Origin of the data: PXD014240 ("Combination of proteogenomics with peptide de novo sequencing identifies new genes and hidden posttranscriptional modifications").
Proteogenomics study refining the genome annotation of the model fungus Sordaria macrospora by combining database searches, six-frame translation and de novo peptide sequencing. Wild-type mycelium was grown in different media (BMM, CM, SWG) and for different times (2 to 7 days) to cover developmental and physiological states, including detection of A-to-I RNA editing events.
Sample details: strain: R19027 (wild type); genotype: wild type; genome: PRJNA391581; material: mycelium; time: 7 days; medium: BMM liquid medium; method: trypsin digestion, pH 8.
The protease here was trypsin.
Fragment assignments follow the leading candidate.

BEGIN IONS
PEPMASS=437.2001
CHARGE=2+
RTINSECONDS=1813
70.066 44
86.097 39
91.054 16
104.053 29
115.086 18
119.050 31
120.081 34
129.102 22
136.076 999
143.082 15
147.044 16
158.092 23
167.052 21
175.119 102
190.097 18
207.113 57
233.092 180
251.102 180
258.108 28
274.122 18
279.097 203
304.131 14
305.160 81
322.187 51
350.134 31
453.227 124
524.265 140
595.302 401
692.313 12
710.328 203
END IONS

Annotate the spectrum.
175.119 -> y1, 322.187 -> y2, 453.227 -> y3, 524.265 -> y4, 595.302 -> y5, 710.328 -> y6, 279.097 -> b2, 350.134 -> b3, 158.092 -> y1-NH3, 305.160 -> y2-NH3, 692.313 -> y6-H2O, 251.102 -> a2, 115.086 -> int(AA-CO), 143.082 -> int(AA), 258.108 -> int(DAA), 274.122 -> int(AAM), 104.053 -> immonium M, 120.081 -> immonium F, 136.076 -> immonium Y

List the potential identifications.
YDAAMFR, probability 99%

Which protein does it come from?
D-arabinitol 2-dehydrogenase (SMACR_06320, A0A8S8ZYX7), residues 214 to 220.

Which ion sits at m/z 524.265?
m/z 524.265 is labelled y4, which refers to the last 4 residues (AMFR), charge 1+.

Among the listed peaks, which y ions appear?
y1, y2, y3, y4, y5 and y6.